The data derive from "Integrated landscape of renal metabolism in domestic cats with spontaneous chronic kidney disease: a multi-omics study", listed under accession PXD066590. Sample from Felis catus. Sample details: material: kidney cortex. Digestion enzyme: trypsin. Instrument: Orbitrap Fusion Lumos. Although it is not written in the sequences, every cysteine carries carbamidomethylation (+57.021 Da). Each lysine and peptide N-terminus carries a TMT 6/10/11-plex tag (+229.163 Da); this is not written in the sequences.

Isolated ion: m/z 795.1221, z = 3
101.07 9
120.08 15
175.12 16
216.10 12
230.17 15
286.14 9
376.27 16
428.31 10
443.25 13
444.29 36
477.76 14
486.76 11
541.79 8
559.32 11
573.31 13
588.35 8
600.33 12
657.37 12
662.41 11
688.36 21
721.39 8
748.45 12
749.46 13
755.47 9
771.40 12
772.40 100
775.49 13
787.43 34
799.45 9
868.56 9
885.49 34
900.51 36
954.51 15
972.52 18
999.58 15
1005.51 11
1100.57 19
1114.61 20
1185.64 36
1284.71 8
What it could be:
- ASSIGPGFQAAADLLSPVALLR (60%)
Peak assignments:
101.07 9 (imm Q)
120.08 15 (imm F)
175.12 16 (y1)
216.10 12 (?)
230.17 15 (intact tag)
286.14 9 (?)
376.27 16 (?)
428.31 10 (?)
443.25 13 (?)
444.29 36 (?)
477.76 14 (?)
486.76 11 (?)
541.79 8 (?)
559.32 11 (?)
573.31 13 (?)
588.35 8 (b4)
600.33 12 (?)
657.37 12 (?)
662.41 11 (?)
688.36 21 (?)
721.39 8 (?)
748.45 12 (?)
749.46 13 (?)
755.47 9 (y7)
771.40 12 (?)
772.40 100 (?)
775.49 13 (?)
787.43 34 (?)
799.45 9 (b7)
868.56 9 (y8)
885.49 34 (?)
900.51 36 (?)
954.51 15 (?)
972.52 18 (?)
999.58 15 (?)
1005.51 11 (?)
1100.57 19 (?)
1114.61 20 (?)
1185.64 36 (?)
1284.71 8 (?)